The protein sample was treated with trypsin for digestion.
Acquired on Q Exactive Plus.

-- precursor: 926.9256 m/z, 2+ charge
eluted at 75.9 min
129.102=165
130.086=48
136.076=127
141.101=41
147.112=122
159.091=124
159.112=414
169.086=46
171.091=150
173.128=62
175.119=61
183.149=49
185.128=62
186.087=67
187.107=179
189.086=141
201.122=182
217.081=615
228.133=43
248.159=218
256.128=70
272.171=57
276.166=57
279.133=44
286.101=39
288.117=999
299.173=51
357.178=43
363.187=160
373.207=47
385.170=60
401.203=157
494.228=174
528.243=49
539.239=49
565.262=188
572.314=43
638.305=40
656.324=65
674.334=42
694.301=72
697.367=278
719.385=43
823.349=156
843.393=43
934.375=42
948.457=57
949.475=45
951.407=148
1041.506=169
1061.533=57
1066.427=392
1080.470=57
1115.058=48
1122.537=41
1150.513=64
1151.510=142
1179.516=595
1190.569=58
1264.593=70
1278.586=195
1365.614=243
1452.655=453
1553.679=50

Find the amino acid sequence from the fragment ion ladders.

Taking the precursor at m/z 926.9256 with its charge of 2+, we get a neutral mass of 1851.837 Da.

Beginning at water plus a proton (19.018), read the y ions from the C-terminus:
y1 147.112: +128.094 = K
y2 248.159: +101.047 = T
y3 363.187: +115.028 = D
y4 494.228: +131.041 = M
y5 565.262: +71.034 = A
y6 694.301: +129.039 = E
y7 823.349: +129.048 = E
y8 951.407: +128.058 = Q
y9 1066.427: +115.020 = D
y10 1179.516: +113.089 = L/I
y11 1278.586: +99.070 = V
y12 1365.614: +87.028 = S
y13 1452.655: +87.041 = S
MH+ - last y ion: 400.19 = residues left unassigned

Reading from the N-terminal end, the b series starts at a proton (1.007):
b2 217.081: +216.074 = tentatively D + T, or E + S, order unknown
b3 288.117: +71.036 = A
b4 401.203: +113.086 = L/I
b 674.334: +273.131 = tentatively C(+57.02) + L/I, or S + W, order unknown

Putting the steps together: <216.074>ALSSVLDQEEAMDTK. This is not a full sequence. Mass does not tell L from I, so L stands for either.

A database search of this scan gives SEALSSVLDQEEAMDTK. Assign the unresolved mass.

- SE: calculated 216.075, observed 216.074
Whole peptide: calculated 1851.841 Da, measured 1851.837.

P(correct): 99%
Labelled peaks: 147.112 [y1]; 248.159 [y2]; 363.187 [y3]; 494.228 [y4]; 565.262 [y5]; 694.301 [y6]; 823.349 [y7]; 951.407 [y8]; 1066.427 [y9]; 1179.516 [y10]; 1278.586 [y11]; 1365.614 [y12]; 1452.655 [y13]; 217.081 [b2]; 288.117 [b3]; 401.203 [b4]; 674.334 [b7]; 129.102 [y1-H2O]; 130.086 [y1-NH3]; 934.375 [y8-NH3]; 656.324 [b7-H2O]; 189.086 [a2]; 373.207 [a4]; 159.112 [int. SV-CO]; 173.128 [int. LS-CO]; 185.128 [int. AL]; 187.107 [int. SV]; 201.122 [int. LS]; 357.178 [int. LDQ]